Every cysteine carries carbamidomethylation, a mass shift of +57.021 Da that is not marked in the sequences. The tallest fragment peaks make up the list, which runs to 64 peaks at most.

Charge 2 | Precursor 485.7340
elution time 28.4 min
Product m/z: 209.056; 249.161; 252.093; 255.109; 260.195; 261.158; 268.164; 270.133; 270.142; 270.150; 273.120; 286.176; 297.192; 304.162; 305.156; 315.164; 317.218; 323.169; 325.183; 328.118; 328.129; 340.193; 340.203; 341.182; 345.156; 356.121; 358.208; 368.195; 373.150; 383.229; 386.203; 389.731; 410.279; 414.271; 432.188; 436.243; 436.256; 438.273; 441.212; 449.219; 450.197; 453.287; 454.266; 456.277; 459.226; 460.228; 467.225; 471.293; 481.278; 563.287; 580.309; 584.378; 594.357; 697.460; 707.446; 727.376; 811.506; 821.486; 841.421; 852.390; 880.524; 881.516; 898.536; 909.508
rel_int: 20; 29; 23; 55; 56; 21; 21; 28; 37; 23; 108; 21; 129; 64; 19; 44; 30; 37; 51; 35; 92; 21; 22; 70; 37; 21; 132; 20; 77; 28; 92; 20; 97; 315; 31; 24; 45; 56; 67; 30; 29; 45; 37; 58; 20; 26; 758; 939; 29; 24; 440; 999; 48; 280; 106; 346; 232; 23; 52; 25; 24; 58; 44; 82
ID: ENFLYER [secure]
Modifications: none
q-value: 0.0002
Order not fixed by the main ion series: E6-R7
Matched peaks: 304.16 y2; 373.15 b3-H2O; 449.22 y3-H2O; 450.20 y3-NH3; 467.23 y3; 563.29 y4-NH3; 580.31 y4; 727.38 y5; 841.42 y6
Another precursor seems to contribute: ASNIIGPGLK, 2+, precursor 485.29. Ions: 260.20 y2; 273.12 b3; 317.22 y3; 386.20 b4; 414.27 y4; 471.29 y5; 584.38 y6; 697.46 y7; 811.51 y8; 898.54 y9

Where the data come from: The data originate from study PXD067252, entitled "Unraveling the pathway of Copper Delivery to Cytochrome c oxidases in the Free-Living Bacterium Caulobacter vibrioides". The sample analysed here came from Caulobacter vibrioides NA1000. Experimental condition: strain: NA1000; material: whole cells. Digested with trypsin. Acquisition instrument: timsTOF Pro.